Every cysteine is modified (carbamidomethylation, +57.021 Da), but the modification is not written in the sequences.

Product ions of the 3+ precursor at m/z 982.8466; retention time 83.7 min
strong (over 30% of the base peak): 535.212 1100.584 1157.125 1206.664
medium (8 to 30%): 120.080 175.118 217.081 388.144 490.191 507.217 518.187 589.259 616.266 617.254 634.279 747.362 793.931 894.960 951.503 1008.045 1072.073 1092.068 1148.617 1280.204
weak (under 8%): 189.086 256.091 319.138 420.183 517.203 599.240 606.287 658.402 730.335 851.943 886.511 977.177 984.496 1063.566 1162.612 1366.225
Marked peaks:
120.08 immonium F
175.12 y1
189.09 a2
217.08 b2
256.09 b3-H2O
319.14 internal-GNF
388.14 b4
420.18 internal-TGNF
507.22 a5
517.20 b5-H2O
518.19 b5-NH3
535.21 b5
606.29 a6
616.27 b6-H2O
617.25 b6-NH3
634.28 b6
658.40 y5
730.34 b7-NH3
747.36 b7
793.93 y13 2+
886.51 y7
894.96 y15 2+
951.50 y16 2+
977.18 p-NH3 3+
1008.05 y17 2+
1063.57 y18-NH3 2+
1072.07 y18 2+
1092.07 y19-NH3 2+
1100.58 y19 2+
1148.62 y20-NH3 2+
1157.13 y20 2+
1206.66 y21 2+
1280.20 y22 2+
Possible peptides:
1. DTGNFVIGQILSDQSRDTIVENIQKR: near certain, 99%
Elemental formula: C125H208N38O44
Share of listed intensity explained: 92%
Bonds covered: 13 of 25
Protein: DNA polymerase alpha catalytic subunit (POLA1, P09884)
Precursor neutral mass: 2945.518 Da

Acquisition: Organism of origin: Homo sapiens. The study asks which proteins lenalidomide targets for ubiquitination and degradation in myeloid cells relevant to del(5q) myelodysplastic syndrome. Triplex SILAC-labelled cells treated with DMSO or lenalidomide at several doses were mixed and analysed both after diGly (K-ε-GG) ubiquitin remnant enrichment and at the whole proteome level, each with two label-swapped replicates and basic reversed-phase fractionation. Conditions of this sample: extract: whole proteome; method: triplex SILAC (light/medium/heavy), basic reversed-phase fractionation, Q Exactive; silac mix: light lenalidomide 1 uM, medium lenalidomide 10 uM, heavy DMSO; fraction: 18. Cleaved with trypsin. Fragmented using HCD.